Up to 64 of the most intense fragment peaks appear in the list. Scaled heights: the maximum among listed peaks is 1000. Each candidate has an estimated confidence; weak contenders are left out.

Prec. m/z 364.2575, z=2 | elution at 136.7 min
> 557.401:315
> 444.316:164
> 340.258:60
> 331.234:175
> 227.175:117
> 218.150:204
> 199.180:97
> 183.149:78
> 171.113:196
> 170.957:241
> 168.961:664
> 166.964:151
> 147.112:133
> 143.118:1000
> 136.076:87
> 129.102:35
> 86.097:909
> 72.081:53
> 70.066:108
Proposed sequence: GILLLAK, probability 0.98
PTMs: none
Formula: C35H66N8O8
Explained intensity: 71%
Cleavages seen: 5 of 6
Measured neutral mass: 726.500 Da
Fragment annotation: {"imm L/I": 86.097, "y1-H2O": 129.102, "a2": 143.118, "y1": 147.112, "b2": 171.113, "internal IL-CO": 199.180, "y2": 218.150, "internal IL": 227.175, "y3": 331.234, "internal ILL": 340.258, "y4": 444.316, "y5": 557.401}

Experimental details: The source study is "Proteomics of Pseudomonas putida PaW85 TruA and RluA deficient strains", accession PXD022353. The analysed material came from Pseudomonas putida KT2440. Experimental condition: strain: PaW85 (KT2440 isogenic); material: whole cells; genotype: wild type; medium: M9 glucose + casamino acids; time: mid-log phase. Enzyme used for proteolysis: trypsin. The data come from LTQ Orbitrap XL.